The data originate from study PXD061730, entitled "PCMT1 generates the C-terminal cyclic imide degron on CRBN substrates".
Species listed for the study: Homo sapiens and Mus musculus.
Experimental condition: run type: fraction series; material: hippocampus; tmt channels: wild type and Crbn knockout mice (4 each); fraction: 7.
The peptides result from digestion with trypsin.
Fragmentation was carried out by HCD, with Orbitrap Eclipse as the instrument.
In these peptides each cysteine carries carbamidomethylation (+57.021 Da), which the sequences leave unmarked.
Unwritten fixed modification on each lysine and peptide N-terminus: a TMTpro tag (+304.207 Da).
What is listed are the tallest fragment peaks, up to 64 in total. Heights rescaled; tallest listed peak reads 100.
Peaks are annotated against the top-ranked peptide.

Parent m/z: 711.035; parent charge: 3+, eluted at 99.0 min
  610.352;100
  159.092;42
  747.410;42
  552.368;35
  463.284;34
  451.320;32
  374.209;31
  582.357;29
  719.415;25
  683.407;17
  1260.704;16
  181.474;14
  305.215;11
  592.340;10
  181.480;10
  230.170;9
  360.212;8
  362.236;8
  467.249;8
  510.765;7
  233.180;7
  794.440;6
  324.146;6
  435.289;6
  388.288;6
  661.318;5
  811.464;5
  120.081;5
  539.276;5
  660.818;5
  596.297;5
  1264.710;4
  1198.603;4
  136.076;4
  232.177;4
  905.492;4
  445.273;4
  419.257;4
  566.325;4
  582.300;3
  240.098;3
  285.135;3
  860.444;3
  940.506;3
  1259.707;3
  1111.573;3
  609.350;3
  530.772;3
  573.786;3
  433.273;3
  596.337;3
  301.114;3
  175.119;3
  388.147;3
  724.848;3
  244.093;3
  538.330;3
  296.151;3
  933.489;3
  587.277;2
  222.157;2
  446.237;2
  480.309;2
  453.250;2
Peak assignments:
* 451.320 = y1 +K
* 552.368 = y2 +T
* 683.407 = y3 +M
* 811.464 = y4 +Q
* 940.506 = y5 +E
* 1111.573 = y7 +GN
* 1198.603 = y8 +S
* 362.236 = b1 +G
* 463.284 = b2 +T
* 610.352 = b3 +F
* 747.410 = b4 +H
* 374.209 = b4++
* 933.489 = b5 +W
* 467.249 = b5++
* 510.765 = b6++ +S
* 539.276 = b7++ +G
* 596.297 = b8++ +N
* 660.818 = b9++ +E
* 724.848 = b10++ +Q
* 794.440 = y4-NH3
* 445.273 = b2-H2O
* 592.340 = b3-H2O
* 435.289 = a2
* 582.357 = a3
* 719.415 = a4
* 905.492 = a5
* 244.093 = NE internal
* 285.135 = FH internal
* 296.151 = HW-CO internal
* 301.114 = GNE internal
* 324.146 = HW internal
* 388.147 = SGNE internal
* 120.081 = imm. F
* 159.092 = imm. W
* 305.215 = cleaved tag
* 661.318 = b9++ M+1
Putative peptide: GTFHWSGNEQMTK - 99%
Chemical formula: C82[13C]14H145N21[15N]4O27S; Calculated mass: 2130.0814 Da; Cleavages seen: 12 of 12; Stretches of unproven order: none